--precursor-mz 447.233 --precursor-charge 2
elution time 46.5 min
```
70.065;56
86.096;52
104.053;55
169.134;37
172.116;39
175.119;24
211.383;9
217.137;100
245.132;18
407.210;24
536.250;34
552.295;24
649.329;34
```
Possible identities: {"MLIETMR": 0.99}
Mods: none | Elemental formula: C37H68N10O11S2 | Calculated mass: 892.4510 Da | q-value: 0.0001 | Protein match: Acetyl-coA carboxylase (BN1205_071180, V4YZX5) | Protein positions: 3160-3166 | Protein's organism: Toxoplasma gondii | Measured neutral mass: 892.451 Da
Annotated peaks: {"Imm-L/I": 86.096, "Imm-M": 104.053, "y1": 175.119, "a2": 217.137, "b2": 245.132, "y3": 407.210, "y4": 536.250, "y5": 649.329}

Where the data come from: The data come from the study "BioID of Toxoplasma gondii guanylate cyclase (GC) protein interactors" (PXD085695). Source species: Toxoplasma gondii RH. Sample conditions: strain: RH; material: tachyzoites (purified from human foreskin fibroblasts); treatment: biotin 160 µM; time: 18 h; medium: D10 medium on human foreskin fibroblasts; extract: streptavidin pull-down of biotinylated proteins, on-bead trypsin digest. Protein digestion was performed with trypsin. The experiment used Q Exactive as its mass spectrometer.